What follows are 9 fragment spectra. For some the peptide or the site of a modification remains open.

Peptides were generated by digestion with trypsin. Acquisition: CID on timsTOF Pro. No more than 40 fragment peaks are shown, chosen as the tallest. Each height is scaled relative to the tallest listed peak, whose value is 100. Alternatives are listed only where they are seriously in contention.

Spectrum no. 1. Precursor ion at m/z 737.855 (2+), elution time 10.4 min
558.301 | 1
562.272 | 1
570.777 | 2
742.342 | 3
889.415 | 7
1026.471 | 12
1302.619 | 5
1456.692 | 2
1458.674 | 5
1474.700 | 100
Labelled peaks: y6 742.342; y7 889.415; y8 1026.471; y10 1302.619; prec 1474.700
Proposed sequence: TAYLHFNEN(-17.03)VQR 0.15; or TAYLHFN(-17.03)ENVQR 0.15; or TAYLHFNENVQ(-17.03)R 0.10
Too few site-determining ions to place the modification firmly.
Observed mass: 1473.695 Da

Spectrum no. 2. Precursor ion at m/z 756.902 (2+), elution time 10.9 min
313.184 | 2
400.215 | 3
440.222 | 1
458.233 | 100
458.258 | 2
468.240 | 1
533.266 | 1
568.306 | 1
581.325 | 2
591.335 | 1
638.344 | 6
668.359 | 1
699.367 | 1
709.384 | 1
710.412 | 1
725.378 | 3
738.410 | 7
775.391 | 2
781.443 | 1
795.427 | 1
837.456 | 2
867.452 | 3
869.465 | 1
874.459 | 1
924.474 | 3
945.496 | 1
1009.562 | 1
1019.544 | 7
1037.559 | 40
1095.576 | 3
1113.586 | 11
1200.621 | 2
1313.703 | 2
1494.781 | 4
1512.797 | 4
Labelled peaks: y11 1200.621; y12 1313.703; b3 313.184; b8 837.456; y8-H2O 869.465; prec 1512.797
Proposed sequence: QALLAEPNLATESR 0.35
Observed mass: 1511.789 Da

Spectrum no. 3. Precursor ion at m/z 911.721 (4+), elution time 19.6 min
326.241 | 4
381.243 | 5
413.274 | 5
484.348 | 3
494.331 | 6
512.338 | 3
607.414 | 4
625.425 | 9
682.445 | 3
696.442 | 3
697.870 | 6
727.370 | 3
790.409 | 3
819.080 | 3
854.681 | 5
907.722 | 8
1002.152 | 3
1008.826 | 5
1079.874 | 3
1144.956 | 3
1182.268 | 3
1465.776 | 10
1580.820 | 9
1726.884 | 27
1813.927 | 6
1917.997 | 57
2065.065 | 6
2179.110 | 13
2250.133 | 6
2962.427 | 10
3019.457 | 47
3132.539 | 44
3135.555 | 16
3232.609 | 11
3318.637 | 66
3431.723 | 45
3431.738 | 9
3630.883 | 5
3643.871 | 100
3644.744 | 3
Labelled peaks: y19 1917.997; y20 2065.065; y21 2179.110; y22 2250.133; y29 2962.427; y30 3019.457; y31 3132.539; y33 3318.637; y34 3431.738; y35+++ 1182.268; b3 326.241; b4 413.274; b5 512.338; b6 625.425; b7 682.445; b14++ 697.870; b15 1465.776; b16++ 790.409; b17 1726.884; b5-H2O 494.331; b6-H2O 607.414; a5 484.348; prec 3643.871
Proposed sequence: VLLSVLGN(+0.98)HQGAGFANFPSQQAASAFAKQLSDAVAK 0.60; or VLLSVLGNHQ(+0.98)GAGFANFPSQQAASAFAKQLSDAVAK 0.25
Too few site-determining ions to place the modification firmly.
Observed mass: 3642.855 Da

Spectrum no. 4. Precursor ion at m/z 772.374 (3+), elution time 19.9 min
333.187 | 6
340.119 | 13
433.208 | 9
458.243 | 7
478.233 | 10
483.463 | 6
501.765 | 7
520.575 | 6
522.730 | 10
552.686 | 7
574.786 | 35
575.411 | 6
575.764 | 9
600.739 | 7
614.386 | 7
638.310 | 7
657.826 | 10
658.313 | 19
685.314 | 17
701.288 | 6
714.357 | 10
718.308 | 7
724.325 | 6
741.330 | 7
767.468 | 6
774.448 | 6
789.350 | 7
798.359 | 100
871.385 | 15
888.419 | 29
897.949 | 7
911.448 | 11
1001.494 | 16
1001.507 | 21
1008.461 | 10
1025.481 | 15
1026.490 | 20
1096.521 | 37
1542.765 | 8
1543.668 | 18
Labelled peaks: y7 798.359; y8 911.448; y9 1025.481; y10 1096.521; y12++ 657.826; y13++ 714.357; b8 718.308; b9 789.350; b10 888.419; b11 1001.507; y9-NH3 1008.461; y11-NH3++ 575.764; y17-NH3++ 897.949; b5-NH3 340.119; b8-NH3 701.288; b10-NH3 871.385; internal-AFDV 433.208
Proposed sequence: GGGNAFDVAVIFAANINYDTGTK 0.90
Observed mass: 2314.100 Da | Termini: one end was not made by the enzyme

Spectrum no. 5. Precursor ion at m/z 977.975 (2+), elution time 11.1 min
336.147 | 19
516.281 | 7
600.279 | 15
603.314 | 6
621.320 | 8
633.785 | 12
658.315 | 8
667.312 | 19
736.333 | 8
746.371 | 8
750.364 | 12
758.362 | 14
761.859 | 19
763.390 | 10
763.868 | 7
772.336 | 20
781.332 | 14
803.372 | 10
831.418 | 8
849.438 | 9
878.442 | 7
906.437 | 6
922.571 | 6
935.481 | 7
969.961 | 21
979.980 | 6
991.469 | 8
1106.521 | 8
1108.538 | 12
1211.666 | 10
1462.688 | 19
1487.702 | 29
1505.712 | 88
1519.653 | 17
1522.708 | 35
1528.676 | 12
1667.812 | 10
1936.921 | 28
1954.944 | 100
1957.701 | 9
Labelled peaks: y8 878.442; y10 1106.521; y15 1667.812; b6 621.320; b7 750.364; b8 849.438; b6-H2O 603.314; b8-H2O 831.418; prec 1954.944
Proposed sequence: TSVAYVEVNNNSM(+15.99)LNVGK 0.90
Observed mass: 1953.935 Da | Termini: one end was not made by the enzyme

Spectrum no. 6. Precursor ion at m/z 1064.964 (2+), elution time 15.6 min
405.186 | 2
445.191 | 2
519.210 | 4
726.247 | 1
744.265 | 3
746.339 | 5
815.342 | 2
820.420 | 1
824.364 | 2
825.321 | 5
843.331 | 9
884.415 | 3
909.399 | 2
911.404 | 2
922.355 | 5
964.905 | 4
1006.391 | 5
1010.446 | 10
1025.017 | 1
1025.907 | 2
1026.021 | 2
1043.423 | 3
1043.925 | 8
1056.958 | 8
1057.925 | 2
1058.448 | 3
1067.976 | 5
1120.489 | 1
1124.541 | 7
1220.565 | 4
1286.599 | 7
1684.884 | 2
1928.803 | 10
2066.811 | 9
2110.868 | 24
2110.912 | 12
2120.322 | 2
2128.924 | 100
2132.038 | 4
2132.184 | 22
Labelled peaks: y5 519.210; y7 746.339; y8 909.399; y9 1010.446; y11 1286.599; y17 1928.803; y17++ 964.905; b7 744.265; b8 843.331; b9 1006.391; b11 1220.565; b8-H2O 825.321; prec 2128.924
Proposed sequence: TVDEGYGVYLTYNLDGGDR and a sodium ion in place of a proton (+21.982 Da), position not fixed by the fragments 0.40
Observed mass: 2127.913 Da

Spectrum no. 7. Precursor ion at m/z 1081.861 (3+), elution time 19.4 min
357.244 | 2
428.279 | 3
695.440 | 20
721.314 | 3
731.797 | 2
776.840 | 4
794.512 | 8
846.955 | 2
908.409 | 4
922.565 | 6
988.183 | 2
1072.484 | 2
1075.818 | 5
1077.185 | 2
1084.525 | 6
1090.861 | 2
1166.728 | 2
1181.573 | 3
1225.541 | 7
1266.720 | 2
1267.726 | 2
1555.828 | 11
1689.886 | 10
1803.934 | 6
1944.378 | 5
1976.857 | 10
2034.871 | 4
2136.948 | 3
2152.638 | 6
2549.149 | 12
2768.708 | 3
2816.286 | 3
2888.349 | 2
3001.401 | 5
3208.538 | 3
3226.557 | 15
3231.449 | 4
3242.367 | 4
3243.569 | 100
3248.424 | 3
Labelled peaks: y3 357.244; y4 428.279; y7 695.440; y8 794.512; y9 922.565; y12 1266.720; y15 1689.886; y16 1803.934; b18 2034.871; b21++ 1225.541; b22 2549.149; b25 2816.286; prec 3243.569; y12 iso1 1267.726
Proposed sequence: GGVDVSDKFDYAWNPYYGTWQVPGIALPK 0.90
Observed mass: 3242.561 Da | Termini: one end was not made by the enzyme

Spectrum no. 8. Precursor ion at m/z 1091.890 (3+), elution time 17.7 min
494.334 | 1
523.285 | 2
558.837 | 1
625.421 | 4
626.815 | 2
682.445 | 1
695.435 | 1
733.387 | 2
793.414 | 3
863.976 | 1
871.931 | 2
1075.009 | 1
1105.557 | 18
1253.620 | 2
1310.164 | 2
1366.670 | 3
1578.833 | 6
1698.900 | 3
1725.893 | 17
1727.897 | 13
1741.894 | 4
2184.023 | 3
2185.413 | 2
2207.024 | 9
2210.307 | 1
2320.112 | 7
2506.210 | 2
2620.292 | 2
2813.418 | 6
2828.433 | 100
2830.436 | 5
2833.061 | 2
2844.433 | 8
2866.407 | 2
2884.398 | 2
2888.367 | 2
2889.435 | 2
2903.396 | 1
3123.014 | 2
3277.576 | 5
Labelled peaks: b6 625.421; b7 682.445; b16 1578.833; b17 1725.893; b5-H2O 494.334
Proposed sequence: VLLSVLGNHQGAGFANFPSQQAASAFAKQLSD 0.60
Observed mass: 3272.648 Da

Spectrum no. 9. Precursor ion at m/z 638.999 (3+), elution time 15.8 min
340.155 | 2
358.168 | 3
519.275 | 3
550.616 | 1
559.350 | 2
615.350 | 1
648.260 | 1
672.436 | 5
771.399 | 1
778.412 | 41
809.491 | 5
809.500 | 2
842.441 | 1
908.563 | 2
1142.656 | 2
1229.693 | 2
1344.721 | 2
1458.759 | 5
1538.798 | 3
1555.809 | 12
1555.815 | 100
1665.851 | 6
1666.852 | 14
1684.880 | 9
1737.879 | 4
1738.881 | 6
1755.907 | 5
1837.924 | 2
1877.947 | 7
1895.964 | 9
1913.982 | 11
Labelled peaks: no assignments
Proposed sequence: unknown
Observed mass: 1913.975 Da